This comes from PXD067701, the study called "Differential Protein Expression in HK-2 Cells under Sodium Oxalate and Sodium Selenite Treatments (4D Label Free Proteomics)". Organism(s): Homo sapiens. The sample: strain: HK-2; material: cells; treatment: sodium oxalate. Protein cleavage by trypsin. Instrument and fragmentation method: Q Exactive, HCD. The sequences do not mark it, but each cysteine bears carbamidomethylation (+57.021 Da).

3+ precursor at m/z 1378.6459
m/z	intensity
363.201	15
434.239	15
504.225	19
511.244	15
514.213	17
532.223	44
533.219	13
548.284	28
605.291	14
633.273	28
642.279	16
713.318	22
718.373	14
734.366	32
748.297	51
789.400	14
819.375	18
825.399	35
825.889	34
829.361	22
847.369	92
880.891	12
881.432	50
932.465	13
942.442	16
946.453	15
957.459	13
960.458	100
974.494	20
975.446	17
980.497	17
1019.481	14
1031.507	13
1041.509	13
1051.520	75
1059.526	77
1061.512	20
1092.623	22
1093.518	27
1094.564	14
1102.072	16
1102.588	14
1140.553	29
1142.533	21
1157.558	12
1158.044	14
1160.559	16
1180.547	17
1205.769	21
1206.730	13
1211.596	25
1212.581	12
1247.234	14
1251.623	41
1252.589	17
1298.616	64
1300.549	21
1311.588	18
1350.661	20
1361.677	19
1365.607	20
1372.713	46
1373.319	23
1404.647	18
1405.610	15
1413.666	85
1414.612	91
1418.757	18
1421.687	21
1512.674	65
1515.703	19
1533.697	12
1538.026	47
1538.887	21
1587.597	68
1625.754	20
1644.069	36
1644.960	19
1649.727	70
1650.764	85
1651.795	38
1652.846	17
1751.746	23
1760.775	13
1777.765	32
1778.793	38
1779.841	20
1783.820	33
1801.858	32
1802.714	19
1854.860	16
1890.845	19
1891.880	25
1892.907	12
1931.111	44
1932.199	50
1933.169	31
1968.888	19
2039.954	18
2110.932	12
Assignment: no peptide assigned